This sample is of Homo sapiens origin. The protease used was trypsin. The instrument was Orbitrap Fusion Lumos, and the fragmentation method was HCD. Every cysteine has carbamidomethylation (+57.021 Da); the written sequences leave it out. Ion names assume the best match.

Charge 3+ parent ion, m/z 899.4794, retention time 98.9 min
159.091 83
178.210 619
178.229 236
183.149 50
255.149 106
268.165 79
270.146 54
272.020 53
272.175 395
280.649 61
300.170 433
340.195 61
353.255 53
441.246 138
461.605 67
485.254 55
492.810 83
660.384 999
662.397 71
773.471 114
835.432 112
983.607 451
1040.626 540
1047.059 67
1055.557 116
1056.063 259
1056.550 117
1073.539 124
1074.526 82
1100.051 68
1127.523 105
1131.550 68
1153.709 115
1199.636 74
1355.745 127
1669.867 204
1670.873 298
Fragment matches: {"159.091": "Imm-W", "268.165": "LGP internal", "272.175": "a2", "300.170": "b2", "340.195": "PK[+114.0429] internal", "441.246": "PK[+114.0429]T internal", "660.384": "y5", "773.471": "y6", "835.432": "y15++", "983.607": "y8", "1040.626": "y9", "1047.059": "y18-NH3++", "1055.557": "y18++", "1056.063": "y18++ M+1", "1153.709": "y10", "1355.745": "y12", "1669.867": "y15", "1670.873": "y15 M+1"}
Best match: WLLSSPK[+114.0429]TPGCSDLGPLIPQFLR
Posterior probability: 90%
PTMs: a diglycine remnant of ubiquitin on K7 | Chemical formula: C123H194N32O34S | Matched intensity: 68% | Backbone bonds with an ion: 9 of 22 | Protein match: Integrator complex assembly factor BRAT1 (BRAT1, Q6PJG6) | Neutral mass: 2695.416 Da | Order not fixed by the main ion series: W1-L2, L3-S5, P6-T8, P9-C11, S12-D13, P16-L17, P19-R23